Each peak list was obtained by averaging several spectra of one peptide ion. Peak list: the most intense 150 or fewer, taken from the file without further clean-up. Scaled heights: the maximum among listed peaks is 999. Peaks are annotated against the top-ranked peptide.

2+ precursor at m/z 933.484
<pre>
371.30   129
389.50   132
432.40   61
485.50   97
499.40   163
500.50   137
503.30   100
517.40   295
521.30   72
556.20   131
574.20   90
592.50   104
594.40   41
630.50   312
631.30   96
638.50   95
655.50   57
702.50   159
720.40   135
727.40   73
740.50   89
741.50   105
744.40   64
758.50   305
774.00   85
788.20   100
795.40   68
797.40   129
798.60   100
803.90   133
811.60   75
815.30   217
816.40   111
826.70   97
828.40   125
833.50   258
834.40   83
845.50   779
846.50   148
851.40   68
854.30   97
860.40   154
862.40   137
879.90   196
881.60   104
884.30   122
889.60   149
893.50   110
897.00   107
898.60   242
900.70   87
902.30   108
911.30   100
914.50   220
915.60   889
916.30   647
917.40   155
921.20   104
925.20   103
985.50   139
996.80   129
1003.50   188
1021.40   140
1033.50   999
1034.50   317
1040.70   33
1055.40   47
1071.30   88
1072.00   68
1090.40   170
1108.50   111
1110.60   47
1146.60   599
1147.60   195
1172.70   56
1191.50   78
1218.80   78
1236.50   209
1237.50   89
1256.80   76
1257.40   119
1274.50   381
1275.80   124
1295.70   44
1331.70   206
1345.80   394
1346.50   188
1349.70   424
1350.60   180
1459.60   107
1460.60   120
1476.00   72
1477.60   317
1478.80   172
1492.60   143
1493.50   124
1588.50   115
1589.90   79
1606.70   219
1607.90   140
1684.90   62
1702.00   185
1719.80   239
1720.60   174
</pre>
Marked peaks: b6-H2O at 503.30, y4 or y9++ at 517.40, b6 at 521.30, b7 at 592.50, y5 at 630.50, b8 at 720.40, y6-H2O at 740.50, y6-NH3 at 741.50, y6 at 758.50, y7-NH3 at 828.40, b9 at 833.50, b9 isotope at 834.40, y7 at 845.50, y7 isotope at 846.50, y8-H2O at 914.50, b10-H2O at 916.30, b11-H2O at 1003.50, b11 at 1021.40, y9 at 1033.50, y9 isotope at 1034.50, b12 at 1108.50, y10 at 1146.60, y10 isotope at 1147.60, b13 at 1236.50, b13 isotope at 1237.50, y11-H2O at 1256.80, y11 at 1274.50, b14-H2O at 1331.70, y12 at 1345.80, b14 at 1349.70, b14 isotope at 1350.60, b15-NH3 at 1460.60, b15 at 1477.60, y13 at 1492.60, y13 isotope at 1493.50, b16-NH3 at 1589.90, b16 at 1606.70, b17 at 1719.80
Best hit: ASSGAFAQLTSSQIQELK
Probability correct: 0.99
Mods: none
Elemental formula: C80H132N22O29
Theoretical neutral mass: 1864.9531 Da
Explained intensity: 54%
Taxon: Schizosaccharomyces pombe
Stretches of unproven order: A1-A5, T10-S11

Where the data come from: The sample was prepared from Schizosaccharomyces pombe. The technique used to fragment the peptides was CID. Low-resolution MS/MS; allow 0.5 m/z on fragment masses.